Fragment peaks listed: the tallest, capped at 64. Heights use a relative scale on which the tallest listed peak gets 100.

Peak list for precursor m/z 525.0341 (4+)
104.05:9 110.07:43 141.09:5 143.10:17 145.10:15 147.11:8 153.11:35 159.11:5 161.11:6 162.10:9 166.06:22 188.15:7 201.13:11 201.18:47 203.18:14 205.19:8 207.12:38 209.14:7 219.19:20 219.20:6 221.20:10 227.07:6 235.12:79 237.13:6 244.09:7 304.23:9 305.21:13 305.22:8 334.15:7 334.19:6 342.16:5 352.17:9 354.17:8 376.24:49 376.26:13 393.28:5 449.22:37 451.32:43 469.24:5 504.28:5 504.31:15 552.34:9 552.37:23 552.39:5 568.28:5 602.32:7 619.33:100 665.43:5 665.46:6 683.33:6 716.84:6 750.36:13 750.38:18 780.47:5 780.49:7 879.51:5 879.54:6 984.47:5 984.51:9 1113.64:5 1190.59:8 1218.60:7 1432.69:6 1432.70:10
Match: (itraq8)-AQDMPHPHVDLTK(itraq8) - 99%
Mods: an iTRAQ 8-plex tag on the N-terminus and an iTRAQ 8-plex tag on K13 | Chemical formula: C78[13C]14H149N25[15N]2O26S | Calculated mass: 2096.1298 Da | Precursor error: -10.7 ppm | Share of listed intensity explained: 46% | Bond coverage: 10 of 12 | Source protein: Cupin type-1 domain-containing protein (Ahy_B03g062349, A0A444ZU18) | Taxon: Arachis hypogaea | Precursor neutral mass: 2096.107 Da
Peak annotations:
* 104.05 = imm(M)
* 110.07 = imm(H)
* 305.21 = cleaved tag
* 334.19 = internal-PHV
* 352.17 = internal-HVD
* 376.24 = b1
* 449.22 = internal-PHVD
* 451.32 = y1
* 504.31 = b2
* 552.37 = y2
* 602.32 = b3-NH3
* 619.33 = b3
* 665.46 = y3
* 683.33 = internal-PHPHVD
* 716.84 = b10(2+)
* 750.38 = b4
* 780.47 = y4
* 879.54 = y5
* 984.51 = b6
* 1113.64 = y7
* 1190.59 = a8
* 1218.60 = b8
* 1432.69 = b10

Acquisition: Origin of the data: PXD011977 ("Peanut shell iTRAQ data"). Source species: Arachis hypogaea. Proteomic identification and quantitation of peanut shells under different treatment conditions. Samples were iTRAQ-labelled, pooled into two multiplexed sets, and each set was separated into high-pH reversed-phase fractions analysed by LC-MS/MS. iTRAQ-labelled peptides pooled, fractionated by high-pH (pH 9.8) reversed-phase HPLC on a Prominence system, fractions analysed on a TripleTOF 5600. Recorded for this sample: run type: fraction series; material: shell; extract: high-pH reversed-phase peptide fraction; itraq channels: mixed treatment conditions. Enzyme used for proteolysis: trypsin. MS used: TripleTOF 5600.